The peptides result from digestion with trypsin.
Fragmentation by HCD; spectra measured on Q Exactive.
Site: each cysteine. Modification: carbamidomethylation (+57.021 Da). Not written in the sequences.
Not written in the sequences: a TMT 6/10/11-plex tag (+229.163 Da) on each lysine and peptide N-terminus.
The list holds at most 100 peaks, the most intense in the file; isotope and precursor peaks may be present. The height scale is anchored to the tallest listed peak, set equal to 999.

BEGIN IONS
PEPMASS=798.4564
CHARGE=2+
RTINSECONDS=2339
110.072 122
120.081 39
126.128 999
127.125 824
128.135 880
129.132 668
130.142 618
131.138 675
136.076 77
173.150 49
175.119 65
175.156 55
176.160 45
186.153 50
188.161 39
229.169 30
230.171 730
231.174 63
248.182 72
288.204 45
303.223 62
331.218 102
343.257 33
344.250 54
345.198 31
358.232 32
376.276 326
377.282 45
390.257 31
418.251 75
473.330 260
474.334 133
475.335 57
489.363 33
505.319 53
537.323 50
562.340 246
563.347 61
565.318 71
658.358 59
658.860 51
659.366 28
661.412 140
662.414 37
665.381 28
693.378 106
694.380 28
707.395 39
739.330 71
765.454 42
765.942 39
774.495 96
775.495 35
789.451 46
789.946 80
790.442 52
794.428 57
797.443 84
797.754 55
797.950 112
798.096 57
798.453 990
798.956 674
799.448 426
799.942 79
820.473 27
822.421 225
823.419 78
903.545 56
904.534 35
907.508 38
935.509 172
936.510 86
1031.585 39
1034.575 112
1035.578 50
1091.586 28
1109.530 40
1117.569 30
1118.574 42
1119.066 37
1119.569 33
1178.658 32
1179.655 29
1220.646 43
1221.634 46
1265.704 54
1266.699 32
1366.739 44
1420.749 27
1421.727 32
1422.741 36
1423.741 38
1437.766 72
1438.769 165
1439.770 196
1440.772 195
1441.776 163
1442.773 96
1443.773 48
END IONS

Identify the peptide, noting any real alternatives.
TSFQELVGEK
Confidence: 99%
Alternatives: none found

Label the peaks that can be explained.
| m/z | ion |
|---|---|
| 376.28 | y1 |
| 505.32 | y2 |
| 562.34 | y3 |
| 661.41 | y4 |
| 774.50 | y5 |
| 903.55 | y6 |
| 1031.59 | y7 |
| 1178.66 | y8 |
| 1265.70 | y9 |
| 331.22 | b1 |
| 418.25 | b2 |
| 565.32 | b3 |
| 693.38 | b4 |
| 822.42 | b5 |
| 935.51 | b6 |
| 1034.58 | b7 |
| 1091.59 | b8 |
| 1220.65 | b9 |
| 303.22 | a1 |
| 390.26 | a2 |
| 537.32 | a3 |
| 665.38 | a4 |
| 794.43 | a5 |
| 907.51 | a6 |
| 789.45 | precursor-18^2 |
| 789.95 | precursor-17^2 |
| 798.45 | precursor^2 |
| 120.08 | immonium F |
| 230.17 | cleaved tag |
| 126.13 | reporter |
| 127.13 | reporter |
| 128.14 | reporter |
| 129.13 | reporter |
| 130.14 | reporter |
| 131.14 | reporter |
| 231.17 | cleaved tag M+1 |
| 377.28 | y1 M+1 |
| 563.35 | y3 M+1 |
| 662.41 | y4 M+1 |
| 694.38 | b4 M+1 |
| 775.50 | y5 M+1 |
| 790.44 | precursor-17^2 M+1 |
| 798.96 | precursor^2 M+1 |
| 823.42 | b5 M+1 |
| 936.51 | b6 M+1 |
| 1035.58 | b7 M+1 |
| 1179.66 | y8 M+1 |
| 1266.70 | y9 M+1 |

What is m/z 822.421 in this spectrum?
The identity of the m/z 822.421 peak is b5: the first 5 residues (TSFQE), charge 1+.